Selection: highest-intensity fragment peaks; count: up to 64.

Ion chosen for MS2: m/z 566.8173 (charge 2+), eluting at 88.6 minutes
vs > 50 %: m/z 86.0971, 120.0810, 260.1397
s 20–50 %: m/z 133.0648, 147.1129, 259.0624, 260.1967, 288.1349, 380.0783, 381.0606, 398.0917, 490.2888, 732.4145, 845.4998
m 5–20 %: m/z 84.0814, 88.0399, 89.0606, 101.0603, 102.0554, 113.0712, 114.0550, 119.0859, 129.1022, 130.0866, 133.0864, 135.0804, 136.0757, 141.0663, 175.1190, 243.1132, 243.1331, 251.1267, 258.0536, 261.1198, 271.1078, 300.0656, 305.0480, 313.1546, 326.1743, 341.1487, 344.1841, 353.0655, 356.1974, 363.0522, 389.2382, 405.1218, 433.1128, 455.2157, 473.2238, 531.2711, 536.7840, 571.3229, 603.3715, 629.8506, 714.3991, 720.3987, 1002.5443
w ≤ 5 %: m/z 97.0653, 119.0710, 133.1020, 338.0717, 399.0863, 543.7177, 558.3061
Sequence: [Delta:H(2)C(2)]-NFLELTELK (confidence 80%) or other (confidence 20%)
Precursor neutral mass: 1131.620 Da
Labelled peaks: K-NH3 immonium = 84.0814; L/I immonium = 86.0971; E immonium = 102.0554; a1 = 113.0712; F immonium = 120.0810; y1-H2O = 129.1022; y1-NH3 = 130.0866; b1 = 141.0663; y1 = 147.1129; internal LE = 243.1331; a2 = 260.1397; y2 = 260.1967; b2-NH3 = 271.1078; b2 = 288.1349; internal ELT = 344.1841; y3 = 389.2382; internal ELTE = 473.2238; y4 = 490.2888; prec-NH3(2+) = 558.3061; y5 = 603.3715; y6-H2O = 714.3991; y6 = 732.4145; y7 = 845.4998

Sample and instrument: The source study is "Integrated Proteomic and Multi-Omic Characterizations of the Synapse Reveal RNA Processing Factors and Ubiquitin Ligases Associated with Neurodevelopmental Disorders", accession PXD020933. Species listed for the study: Homo sapiens and Mus musculus. Recorded for this sample: strain: hiPSC-derived induced neurons; material: induced neurons; time: 3 weeks; extract: postsynaptic density fraction. The digesting enzyme was trypsin. Precursors were fragmented using HCD; instrument: Q Exactive.